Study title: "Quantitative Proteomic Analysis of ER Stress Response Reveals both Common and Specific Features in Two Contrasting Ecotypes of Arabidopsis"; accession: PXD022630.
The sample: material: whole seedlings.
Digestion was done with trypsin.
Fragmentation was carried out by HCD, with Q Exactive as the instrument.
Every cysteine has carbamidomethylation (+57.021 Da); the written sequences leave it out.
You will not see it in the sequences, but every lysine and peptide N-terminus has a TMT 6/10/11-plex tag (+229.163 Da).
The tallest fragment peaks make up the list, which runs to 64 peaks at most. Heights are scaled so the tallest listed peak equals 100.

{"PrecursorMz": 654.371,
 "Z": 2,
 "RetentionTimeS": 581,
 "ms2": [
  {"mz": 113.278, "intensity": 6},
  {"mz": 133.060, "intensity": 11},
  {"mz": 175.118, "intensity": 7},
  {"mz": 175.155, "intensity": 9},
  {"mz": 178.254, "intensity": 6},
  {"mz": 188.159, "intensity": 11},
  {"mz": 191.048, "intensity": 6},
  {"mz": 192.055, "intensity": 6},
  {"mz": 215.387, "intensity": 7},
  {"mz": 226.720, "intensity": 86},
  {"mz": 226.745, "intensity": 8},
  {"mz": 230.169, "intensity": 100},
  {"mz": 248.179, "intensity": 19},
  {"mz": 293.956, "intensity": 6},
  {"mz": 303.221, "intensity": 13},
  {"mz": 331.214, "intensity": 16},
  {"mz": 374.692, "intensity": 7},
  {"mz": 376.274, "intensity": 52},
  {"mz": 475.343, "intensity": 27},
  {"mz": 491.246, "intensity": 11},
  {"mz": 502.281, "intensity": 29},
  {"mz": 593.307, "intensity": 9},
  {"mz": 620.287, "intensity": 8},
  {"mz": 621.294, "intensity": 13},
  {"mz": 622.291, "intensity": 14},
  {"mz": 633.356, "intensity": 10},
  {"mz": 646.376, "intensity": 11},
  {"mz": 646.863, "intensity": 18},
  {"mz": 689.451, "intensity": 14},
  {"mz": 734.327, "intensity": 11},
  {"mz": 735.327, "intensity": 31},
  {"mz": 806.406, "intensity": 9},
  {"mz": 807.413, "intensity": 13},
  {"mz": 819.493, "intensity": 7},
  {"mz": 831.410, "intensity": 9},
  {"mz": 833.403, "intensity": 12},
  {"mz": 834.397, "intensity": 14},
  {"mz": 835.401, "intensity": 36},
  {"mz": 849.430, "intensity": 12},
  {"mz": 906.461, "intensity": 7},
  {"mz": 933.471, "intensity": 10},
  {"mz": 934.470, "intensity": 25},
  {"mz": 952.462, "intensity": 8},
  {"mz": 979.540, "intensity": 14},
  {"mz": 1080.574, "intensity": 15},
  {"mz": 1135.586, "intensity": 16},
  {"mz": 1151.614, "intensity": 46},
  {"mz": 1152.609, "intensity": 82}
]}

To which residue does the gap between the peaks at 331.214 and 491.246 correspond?
Gap of 160.032 observed, consistent with residue mass 160.031 for cysteine (C) with carbamidomethylation.

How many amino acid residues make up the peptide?
Residue count: 7.

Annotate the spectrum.
intact tag at 230.169, a1 at 303.221, b1 at 331.214, y1 at 376.274, y2 at 475.343, b2 at 491.246, b3 at 620.287, b4 at 734.327, b5 at 833.403

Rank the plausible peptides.
1) TCENVVK (confidence 99%)

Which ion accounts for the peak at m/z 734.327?
The annotation at m/z 734.327 is b4, which stands for the first 4 residues (TCEN), charge 1+.